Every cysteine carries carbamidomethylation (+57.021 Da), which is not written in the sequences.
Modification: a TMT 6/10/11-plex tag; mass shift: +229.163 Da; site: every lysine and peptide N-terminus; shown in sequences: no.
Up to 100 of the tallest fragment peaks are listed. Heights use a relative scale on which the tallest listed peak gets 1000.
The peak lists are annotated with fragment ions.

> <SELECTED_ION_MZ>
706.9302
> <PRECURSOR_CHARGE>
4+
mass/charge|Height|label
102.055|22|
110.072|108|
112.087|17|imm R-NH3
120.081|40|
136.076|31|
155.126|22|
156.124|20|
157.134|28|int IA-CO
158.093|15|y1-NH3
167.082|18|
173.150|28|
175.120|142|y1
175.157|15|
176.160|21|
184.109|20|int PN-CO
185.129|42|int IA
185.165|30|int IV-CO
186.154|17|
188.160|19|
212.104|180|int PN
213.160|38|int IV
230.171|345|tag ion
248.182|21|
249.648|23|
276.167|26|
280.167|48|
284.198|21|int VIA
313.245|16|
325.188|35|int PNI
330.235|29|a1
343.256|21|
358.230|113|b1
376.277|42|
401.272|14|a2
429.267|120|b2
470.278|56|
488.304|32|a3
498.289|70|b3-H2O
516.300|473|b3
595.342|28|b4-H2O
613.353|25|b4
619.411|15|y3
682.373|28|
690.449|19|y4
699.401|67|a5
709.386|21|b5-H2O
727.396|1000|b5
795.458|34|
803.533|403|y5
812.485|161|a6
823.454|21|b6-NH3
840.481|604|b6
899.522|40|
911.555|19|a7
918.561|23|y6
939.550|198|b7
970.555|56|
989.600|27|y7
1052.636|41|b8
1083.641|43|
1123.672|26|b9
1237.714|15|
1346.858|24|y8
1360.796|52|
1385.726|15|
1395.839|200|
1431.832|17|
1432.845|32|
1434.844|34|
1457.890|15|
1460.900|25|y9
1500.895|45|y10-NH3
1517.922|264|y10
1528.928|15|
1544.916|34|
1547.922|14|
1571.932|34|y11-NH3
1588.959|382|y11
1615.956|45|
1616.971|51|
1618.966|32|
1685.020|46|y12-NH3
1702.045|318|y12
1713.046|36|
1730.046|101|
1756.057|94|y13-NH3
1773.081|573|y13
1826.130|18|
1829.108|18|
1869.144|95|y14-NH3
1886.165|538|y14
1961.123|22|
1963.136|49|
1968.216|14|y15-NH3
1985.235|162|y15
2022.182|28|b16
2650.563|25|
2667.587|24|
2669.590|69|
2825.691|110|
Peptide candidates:
- QASPNIVIALAGNKADLASKR (very strong, 99%)
PTMs: only the fixed ones
Formula: C116[13C]12H221N32[15N]3O35
Calculated mass: 2823.6903 Da
Precursor mass error: +0.5 ppm
Intensity explained: 79%
Cleavages seen: 19 of 20
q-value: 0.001
Protein match: Ras-related protein Rab-5C (RAB5C, P51148)
Position in protein: 122-142
Neutral mass: 2823.692 Da
Order not fixed by the main ion series: S19-K20

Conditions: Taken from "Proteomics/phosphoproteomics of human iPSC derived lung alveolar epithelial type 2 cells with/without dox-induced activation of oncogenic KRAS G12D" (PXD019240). Organism: Homo sapiens. Proteolytic enzyme: trypsin. Which instrument? Q Exactive HF-X. Multiply charged fragments may be listed at their singly charged m/z, since the data were charge-deconvoluted.